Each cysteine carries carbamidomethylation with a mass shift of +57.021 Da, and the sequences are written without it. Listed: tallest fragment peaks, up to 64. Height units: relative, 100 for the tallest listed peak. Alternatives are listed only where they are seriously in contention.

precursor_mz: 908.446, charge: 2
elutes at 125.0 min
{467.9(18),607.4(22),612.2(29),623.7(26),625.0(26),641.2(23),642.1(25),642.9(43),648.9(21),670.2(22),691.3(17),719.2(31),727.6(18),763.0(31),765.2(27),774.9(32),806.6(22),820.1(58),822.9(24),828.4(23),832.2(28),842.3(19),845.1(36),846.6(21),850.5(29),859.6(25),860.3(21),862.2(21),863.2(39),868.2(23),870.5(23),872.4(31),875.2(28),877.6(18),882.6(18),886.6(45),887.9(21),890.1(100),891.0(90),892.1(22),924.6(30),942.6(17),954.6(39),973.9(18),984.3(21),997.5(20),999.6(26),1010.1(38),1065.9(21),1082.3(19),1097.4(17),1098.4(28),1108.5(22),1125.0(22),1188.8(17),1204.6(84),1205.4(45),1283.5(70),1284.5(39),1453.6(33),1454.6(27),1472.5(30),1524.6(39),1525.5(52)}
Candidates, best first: {"DTGAPAVSDGILWGLASW": "tentative, 40%"}
Neutral mass: 1814.877 Da
What each peak is: y6 (719.2) | y7 (832.2) | y11 (1204.6) | b7 (612.2) | b11 (984.3) | b12 (1097.4) | b13 (1283.5) | b15 (1453.6) | b16 (1524.6) | y11 M+1 (1205.4) | b13 M+1 (1284.5) | b15 M+1 (1454.6)

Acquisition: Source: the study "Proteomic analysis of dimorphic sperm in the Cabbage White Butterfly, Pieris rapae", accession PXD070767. The sample under study is from Pieris rapae rapae. Sperm from ejaculatory duct separated by panning in PBS with protease inhibitor, pelleted; tryptic peptides on 50 cm PepMap C18, 240 min gradient, Orbitrap Fusion Lumos DDA positive mode, CID MS2; label-free quantification in Proteome Discoverer 2.4. Experimental condition: health: wild-caught adult male. The enzyme used for digestion was trypsin. Fragmentation was carried out by CID, with Orbitrap Fusion Lumos as the instrument. Expect fragment mass errors of up to 0.5 m/z.